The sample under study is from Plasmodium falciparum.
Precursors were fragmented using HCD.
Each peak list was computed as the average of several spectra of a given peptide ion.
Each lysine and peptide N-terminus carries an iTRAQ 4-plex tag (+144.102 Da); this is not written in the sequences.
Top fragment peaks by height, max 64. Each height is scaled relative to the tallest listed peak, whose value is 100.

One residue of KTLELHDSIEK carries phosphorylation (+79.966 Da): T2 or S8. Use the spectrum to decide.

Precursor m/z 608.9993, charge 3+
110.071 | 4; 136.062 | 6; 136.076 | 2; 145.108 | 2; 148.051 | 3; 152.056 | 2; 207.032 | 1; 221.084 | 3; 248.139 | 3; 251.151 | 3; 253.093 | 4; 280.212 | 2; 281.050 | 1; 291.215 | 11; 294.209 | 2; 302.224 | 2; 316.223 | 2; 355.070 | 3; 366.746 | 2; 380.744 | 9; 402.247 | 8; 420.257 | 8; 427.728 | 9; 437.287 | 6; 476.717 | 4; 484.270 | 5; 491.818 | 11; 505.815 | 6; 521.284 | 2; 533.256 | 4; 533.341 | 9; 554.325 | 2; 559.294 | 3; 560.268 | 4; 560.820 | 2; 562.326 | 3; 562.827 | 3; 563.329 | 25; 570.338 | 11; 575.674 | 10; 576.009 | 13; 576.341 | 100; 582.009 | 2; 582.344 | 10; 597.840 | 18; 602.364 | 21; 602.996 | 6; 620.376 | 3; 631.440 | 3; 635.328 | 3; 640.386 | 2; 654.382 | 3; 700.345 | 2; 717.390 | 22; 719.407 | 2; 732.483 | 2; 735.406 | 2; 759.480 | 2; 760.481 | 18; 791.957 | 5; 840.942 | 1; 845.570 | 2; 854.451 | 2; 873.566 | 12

Compatible with b7^2 at 563.329, b4 at 760.481 and b5 at 873.566: S8. Not compatible: T2. The modification is placed on S8, which gives KTLELHDS[Phospho]IEK.

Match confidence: near certain
Fragment annotation: 110.071 H immonium, 145.108 cleaved tag, 251.151 internal LH, 253.093 internal HD, 291.215 y1, 316.223 b3^2, 380.744 b4^2, 402.247 y2-H2O, 420.257 y2, 427.728 y6-H3PO4^2, 437.287 b5^2, 476.717 y6^2, 484.270 y7-H3PO4^2, 505.815 b6^2, 533.256 y7^2, 533.341 y3, 554.325 b7-H2O^2, 563.329 b7^2, 576.341 prec-H3PO4^3, 597.840 b8-H3PO4^2, 602.364 y4-H3PO4, 602.996 prec-H2O^3, 631.440 b3, 654.382 b9-H3PO4^2, 700.345 y4, 717.390 y5-H3PO4, 732.483 a4, 760.481 b4, 845.570 a5, 854.451 y6-H3PO4, 873.566 b5